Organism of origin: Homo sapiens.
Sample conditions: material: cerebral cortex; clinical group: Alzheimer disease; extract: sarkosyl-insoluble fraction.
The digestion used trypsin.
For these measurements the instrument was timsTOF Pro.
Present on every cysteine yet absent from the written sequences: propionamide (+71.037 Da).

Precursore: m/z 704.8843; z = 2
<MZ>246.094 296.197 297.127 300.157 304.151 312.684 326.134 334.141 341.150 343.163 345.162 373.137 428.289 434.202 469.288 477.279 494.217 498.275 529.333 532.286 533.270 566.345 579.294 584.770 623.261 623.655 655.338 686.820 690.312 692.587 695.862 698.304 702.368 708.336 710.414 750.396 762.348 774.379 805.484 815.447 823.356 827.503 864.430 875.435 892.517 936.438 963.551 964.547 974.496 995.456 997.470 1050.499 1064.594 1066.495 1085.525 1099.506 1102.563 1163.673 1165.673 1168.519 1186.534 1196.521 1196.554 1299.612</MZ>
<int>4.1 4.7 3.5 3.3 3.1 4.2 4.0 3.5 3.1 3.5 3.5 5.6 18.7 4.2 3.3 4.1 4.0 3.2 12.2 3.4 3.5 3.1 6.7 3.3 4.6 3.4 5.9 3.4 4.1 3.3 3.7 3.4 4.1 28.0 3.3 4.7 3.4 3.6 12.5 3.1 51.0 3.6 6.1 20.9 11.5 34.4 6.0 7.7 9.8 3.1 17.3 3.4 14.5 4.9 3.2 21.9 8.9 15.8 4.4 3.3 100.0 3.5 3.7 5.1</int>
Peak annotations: 428.289 y4; 529.333 y5 +T; 805.484 y7 +YI; 892.517 y8 +S; 963.551 y9 +A; 1064.594 y10 +T; 1163.673 y11 +V; 246.094 b2 +NM; 345.162 b3 +V
What it could be:
1) NMVTASYITPALK (0.99)
PTMs: none; Bond coverage: 7 of 12; Taxon: Homo sapiens; Measured neutral mass: 1407.754 Da; Specificity: one end was not made by the enzyme; Order not fixed by the main ion series: N1-M2, Y7-I8, P10-K13